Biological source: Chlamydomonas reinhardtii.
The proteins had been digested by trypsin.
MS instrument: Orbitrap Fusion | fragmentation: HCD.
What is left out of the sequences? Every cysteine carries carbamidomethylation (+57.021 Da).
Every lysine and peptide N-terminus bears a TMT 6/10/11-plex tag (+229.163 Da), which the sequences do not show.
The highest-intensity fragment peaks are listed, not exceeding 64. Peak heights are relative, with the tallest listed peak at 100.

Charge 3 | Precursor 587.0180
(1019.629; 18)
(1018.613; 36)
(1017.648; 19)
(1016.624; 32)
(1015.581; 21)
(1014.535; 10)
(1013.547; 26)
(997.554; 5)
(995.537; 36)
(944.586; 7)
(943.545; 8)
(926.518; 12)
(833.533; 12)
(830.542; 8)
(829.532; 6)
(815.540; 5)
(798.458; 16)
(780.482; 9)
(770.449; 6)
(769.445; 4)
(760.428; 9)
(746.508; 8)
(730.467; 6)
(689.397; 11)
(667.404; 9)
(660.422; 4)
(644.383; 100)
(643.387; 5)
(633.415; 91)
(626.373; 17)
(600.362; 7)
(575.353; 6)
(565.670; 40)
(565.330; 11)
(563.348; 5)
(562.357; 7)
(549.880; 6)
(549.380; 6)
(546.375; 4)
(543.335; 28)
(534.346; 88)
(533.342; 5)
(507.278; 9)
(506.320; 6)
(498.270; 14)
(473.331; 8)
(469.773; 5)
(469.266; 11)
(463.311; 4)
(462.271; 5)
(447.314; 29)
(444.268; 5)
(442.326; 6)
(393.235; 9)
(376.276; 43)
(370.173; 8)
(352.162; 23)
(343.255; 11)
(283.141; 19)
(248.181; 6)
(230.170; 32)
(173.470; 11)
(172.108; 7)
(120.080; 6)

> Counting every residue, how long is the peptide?
Peptide length = 13 residues.

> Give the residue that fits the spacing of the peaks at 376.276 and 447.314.
The gap is 71.038, which matches alanine (A), residue mass 71.037.

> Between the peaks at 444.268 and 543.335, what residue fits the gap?
The gap is 99.067, which matches valine (V), residue mass 99.068.

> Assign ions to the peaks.
376.276 is y1, 447.314 is y2, 534.346 is y3, 633.415 is y4, 833.533 is y6, 1018.613 is y8, 444.268 is b2, 543.335 is b3, 644.383 is b4, 798.458 is b6, 926.518 is b7, 1013.547 is b8, 626.373 is b4-H2O, 995.537 is b8-H2O, 283.141 is int(PGQ), 370.173 is int(PGQS), 230.170 is tag ion

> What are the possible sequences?
DVVTPGQSIVSAK
Est. probability: 99%
Runners-up: none

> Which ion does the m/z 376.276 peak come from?
Identity of m/z 376.276: y1 - the last residue (K), charge 1+.

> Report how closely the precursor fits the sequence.
We calculate m/z 587.0170, so the error is +1.6 ppm.

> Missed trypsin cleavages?
The peptide contains none.